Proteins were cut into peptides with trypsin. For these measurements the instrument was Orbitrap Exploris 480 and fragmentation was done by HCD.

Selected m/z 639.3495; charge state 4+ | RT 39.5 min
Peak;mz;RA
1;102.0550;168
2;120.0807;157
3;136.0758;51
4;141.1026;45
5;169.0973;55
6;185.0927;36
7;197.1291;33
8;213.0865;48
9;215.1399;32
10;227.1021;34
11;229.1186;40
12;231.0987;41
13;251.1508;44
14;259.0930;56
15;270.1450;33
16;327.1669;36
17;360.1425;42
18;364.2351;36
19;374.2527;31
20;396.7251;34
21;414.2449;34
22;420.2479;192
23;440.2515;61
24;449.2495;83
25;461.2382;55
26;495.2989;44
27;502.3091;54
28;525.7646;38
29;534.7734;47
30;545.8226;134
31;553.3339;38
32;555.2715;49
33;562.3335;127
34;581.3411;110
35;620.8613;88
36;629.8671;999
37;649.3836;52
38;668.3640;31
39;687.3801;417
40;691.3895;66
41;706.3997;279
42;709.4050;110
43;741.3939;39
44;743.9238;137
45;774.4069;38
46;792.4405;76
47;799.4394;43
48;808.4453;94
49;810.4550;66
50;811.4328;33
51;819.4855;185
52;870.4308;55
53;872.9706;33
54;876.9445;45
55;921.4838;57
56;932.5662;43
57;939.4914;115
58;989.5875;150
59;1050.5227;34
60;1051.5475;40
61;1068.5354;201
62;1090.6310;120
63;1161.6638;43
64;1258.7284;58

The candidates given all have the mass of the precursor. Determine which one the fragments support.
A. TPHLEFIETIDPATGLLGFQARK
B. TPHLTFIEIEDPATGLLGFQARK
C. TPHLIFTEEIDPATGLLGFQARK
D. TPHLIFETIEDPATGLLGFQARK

Answer: C
Matching the b and y ions to the spectrum gives 20 for A, 21 for B, 26 for C and 21 for D.

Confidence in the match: 99%
Fragment matches: immonium E (102.0550) | immonium F (120.0807) | internal PA-CO (141.1026) | internal PA (169.0973) | internal DP-CO (185.0927) | internal DP (213.0865) | internal ID (229.1186) | internal TE (231.0987) | internal HL (251.1508) | internal EE (259.0930) | internal PAT (270.1450) | internal PATG (327.1669) | internal TEE (360.1425) | internal HLI (364.2351) | y3 (374.2527) | b7-H2O++ (396.7251) | y12+++ (420.2479) | internal PATGL (440.2515) | b4 (449.2495) | y9++ (495.2989) | y4 (502.3091) | b9-H2O++ (525.7646) | b9++ (534.7734) | y10++ (545.8226) | internal PATGLL (553.3339) | b5 (562.3335) | y11++ (581.3411) | y12-H2O++ (620.8613) | y12++ (629.8671) | y5 (649.3836) | y13++ (687.3801) | b6-H2O (691.3895) | y6 (706.3997) | b6 (709.4050) | y14++ (743.9238) | b7-H2O (792.4405) | y15-H2O++ (799.4394) | y15++ (808.4453) | b7 (810.4550) | y7 (819.4855) | y16++ (872.9706) | b8-H2O (921.4838) | y8 (932.5662) | b8 (939.4914) | y9 (989.5875) | b9-H2O (1050.5227) | b9 (1068.5354) | y10 (1090.6310) | y11 (1161.6638) | y12 (1258.7284)